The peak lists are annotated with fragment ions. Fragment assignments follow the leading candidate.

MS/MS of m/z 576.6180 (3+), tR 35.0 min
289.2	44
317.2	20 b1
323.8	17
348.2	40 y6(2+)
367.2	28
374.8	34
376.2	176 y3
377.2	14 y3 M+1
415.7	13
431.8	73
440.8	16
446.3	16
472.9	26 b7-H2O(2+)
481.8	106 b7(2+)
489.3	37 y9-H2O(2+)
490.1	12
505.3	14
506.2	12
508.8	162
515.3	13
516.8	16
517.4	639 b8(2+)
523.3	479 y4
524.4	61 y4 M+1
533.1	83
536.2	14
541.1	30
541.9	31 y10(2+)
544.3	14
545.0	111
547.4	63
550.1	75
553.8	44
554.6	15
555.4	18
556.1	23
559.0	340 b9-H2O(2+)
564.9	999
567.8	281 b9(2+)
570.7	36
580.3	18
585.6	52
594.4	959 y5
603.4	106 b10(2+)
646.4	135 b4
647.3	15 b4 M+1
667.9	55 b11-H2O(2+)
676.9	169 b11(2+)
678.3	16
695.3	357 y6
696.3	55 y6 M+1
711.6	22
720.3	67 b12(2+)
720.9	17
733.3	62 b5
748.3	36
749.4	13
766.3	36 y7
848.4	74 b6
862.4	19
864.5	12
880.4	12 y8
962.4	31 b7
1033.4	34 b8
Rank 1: (+229.16)-SESLSDNATAFSNR
Confidence in the match: 0.99
Mods: a TMT 6/10/11-plex tag on the N-terminus
Formula: C68[13C]4H115N20[15N]O28
Calculated mass: 1726.8325 Da
Explained intensity: 67%
Cleavages seen: 10 of 13
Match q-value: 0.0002
Source protein: Vesicle-associated membrane protein 4 (VAMP4, O75379)
Residues: 88-101
Measured neutral mass: 1726.832 Da
Residues the ladder does not order: E2-L4, N13-R14

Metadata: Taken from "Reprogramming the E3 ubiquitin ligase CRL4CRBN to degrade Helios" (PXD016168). The analysed material came from Homo sapiens. Protein digestion was performed with trypsin. Spectra were recorded on Orbitrap Fusion Lumos using CID fragmentation. The fragment scans are low resolution (about ±0.5 m/z).